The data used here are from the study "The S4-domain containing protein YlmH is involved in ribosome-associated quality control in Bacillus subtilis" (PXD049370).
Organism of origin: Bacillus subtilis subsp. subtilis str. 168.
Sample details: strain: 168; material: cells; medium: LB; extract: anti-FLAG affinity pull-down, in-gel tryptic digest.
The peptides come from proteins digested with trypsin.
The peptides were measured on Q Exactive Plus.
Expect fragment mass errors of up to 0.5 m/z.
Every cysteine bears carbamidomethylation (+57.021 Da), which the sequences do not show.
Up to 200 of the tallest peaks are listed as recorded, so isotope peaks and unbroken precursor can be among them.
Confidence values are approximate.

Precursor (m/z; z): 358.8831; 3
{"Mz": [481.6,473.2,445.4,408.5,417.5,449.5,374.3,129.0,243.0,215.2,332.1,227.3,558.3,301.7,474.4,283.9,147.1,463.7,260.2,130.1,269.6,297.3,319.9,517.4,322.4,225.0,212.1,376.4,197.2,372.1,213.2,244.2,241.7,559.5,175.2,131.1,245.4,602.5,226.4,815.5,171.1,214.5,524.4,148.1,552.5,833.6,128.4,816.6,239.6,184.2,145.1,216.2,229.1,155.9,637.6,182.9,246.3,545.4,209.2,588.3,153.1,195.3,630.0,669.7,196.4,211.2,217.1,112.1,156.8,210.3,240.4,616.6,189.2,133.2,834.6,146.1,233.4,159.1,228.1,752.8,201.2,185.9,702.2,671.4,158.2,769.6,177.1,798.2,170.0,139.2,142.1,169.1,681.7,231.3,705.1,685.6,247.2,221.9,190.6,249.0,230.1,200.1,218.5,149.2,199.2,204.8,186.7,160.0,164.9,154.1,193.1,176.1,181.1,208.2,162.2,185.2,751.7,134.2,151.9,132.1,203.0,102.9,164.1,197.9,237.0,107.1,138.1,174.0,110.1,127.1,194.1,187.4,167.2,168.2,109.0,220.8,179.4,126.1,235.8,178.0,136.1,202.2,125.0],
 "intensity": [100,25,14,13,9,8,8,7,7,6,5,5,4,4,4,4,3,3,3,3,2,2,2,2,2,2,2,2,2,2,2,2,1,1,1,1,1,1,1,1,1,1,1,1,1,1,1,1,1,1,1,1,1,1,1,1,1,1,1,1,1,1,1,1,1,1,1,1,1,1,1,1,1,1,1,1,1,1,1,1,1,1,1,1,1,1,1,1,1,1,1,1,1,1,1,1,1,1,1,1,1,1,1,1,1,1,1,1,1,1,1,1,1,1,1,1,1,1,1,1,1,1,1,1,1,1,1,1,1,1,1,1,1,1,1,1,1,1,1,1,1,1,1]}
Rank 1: IKQM[Oxidation]LANIK
Confidence: high, 99%
Molecular formula: C47H87N13O13S; Theoretical neutral mass: 1073.6267 Da; Bond coverage: 7 of 8; From protein: Large ribosomal subunit protein bL35 (rpmI, P55874)
Peak assignments: 481.6 (y8(2+)), 445.4 (y4), 408.5 (b7(2+)), 417.5 (y7(2+)), 374.3 (y3), 558.3 (y5), 147.1 (y1), 260.2 (y2), 517.4 (b4)